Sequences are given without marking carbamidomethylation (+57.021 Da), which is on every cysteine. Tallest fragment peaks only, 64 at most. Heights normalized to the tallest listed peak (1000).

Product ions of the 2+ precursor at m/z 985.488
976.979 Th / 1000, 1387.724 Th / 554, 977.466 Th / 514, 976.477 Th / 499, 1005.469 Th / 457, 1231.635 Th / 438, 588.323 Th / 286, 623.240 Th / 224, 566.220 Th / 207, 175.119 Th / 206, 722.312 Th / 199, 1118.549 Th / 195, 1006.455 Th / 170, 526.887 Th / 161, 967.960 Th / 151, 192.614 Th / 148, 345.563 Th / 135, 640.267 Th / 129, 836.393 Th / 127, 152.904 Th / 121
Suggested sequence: QTTDHGVLISNTDNWLR - fairly confident
Modified residues: none; Molecular formula: C84H132N26O29; Calculated monoisotopic mass: 1968.9654 Da; Share of listed intensity explained: 74%; From protein: Catalase (ASPBRDRAFT_130627, A0A1L9UD77); Observed mass: 1968.961 Da; Order not fixed by the main ion series: Q1-H5, S10-D13, N14-L16
Annotated peaks: 175.12 [y1+], 566.22 [b5-NH3+], 588.32 [y4+], 623.24 [b6-NH3+], 640.27 [b6+], 722.31 [b7-NH3+], 976.48 [precursor-H2O++], 976.98 [precursor-NH3++], 1005.47 [y8+], 1118.55 [y9+], 1231.64 [y10+], 1387.72 [y12+]

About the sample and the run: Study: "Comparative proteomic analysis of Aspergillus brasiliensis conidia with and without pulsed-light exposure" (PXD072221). Species: Aspergillus brasiliensis CBS 101740. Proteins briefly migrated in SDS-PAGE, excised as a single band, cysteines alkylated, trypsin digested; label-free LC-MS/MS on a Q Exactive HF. Experimental condition: strain: CBS 101740; material: conidia; treatment: untreated control; dose: 0 J/cm2. Cleavage enzyme: trypsin. Tandem mass spectra were obtained on Q Exactive HF.